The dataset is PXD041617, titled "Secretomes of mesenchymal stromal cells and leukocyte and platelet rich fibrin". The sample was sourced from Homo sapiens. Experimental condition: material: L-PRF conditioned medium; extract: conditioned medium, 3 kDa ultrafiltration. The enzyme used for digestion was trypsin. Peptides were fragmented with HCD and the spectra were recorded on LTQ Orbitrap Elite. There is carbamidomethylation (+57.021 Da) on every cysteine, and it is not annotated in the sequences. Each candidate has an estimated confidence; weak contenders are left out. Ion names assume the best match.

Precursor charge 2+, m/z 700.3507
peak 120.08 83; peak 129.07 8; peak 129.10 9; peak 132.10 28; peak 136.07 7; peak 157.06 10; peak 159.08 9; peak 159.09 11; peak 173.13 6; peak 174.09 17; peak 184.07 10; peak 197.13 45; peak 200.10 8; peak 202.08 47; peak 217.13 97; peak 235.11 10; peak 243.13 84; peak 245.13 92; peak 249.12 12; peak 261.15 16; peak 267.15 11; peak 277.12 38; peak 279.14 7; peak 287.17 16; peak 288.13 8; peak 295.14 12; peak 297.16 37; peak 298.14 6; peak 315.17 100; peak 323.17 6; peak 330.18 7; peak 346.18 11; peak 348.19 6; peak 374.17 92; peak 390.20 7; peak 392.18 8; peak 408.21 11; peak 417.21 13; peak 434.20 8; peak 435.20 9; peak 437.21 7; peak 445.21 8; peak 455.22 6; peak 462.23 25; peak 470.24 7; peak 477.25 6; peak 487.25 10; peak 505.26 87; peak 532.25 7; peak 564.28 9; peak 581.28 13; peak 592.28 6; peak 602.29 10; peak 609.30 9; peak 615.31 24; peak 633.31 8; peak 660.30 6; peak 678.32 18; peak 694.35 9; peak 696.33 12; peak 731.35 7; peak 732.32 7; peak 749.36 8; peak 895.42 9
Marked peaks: b3 = 315.17; internal PF-CO = 217.13; internal PF = 245.13; internal PFE = 374.17; y4 = 505.26; y2-H2O = 243.13; immonium F = 120.08; b2 = 202.08; internal FE = 277.12; b3-H2O = 297.16; y1 = 132.10; b4 = 462.23; y5-H2O = 615.31; b6-H2O = 678.32; a2 = 174.09; a3 = 287.17; y2 = 261.15; internal FE-CO = 249.12; b6 = 696.33; internal FF = 295.14; internal FF-CO = 267.15; y3 = 408.21; b2-H2O = 184.07; internal FS = 235.11; y4-H2O = 487.25; b8 = 895.42; internal SA = 159.08; b5 = 609.30; y5 = 633.31; b4-NH3 = 445.21; b7-H2O = 749.36; internal AQ = 200.10; internal FSAQ = 434.20; internal SLF-H2O = 330.18; y3-H2O = 390.20; b3-NH3 = 298.14; internal SLF = 348.19; b5-NH3 = 592.28
Call: NSLFFSAQPFEI
Match probability: 99%
PTMs: none
Error: +3.5 ppm
Intensity explained: 81%
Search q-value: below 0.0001
Source protein: Apolipoprotein B-100 (APOB, P04114)
Location: 3035-3046
Protein's organism: Homo sapiens
Specificity: one end was not made by the enzyme
Order taken from the database: N1-S2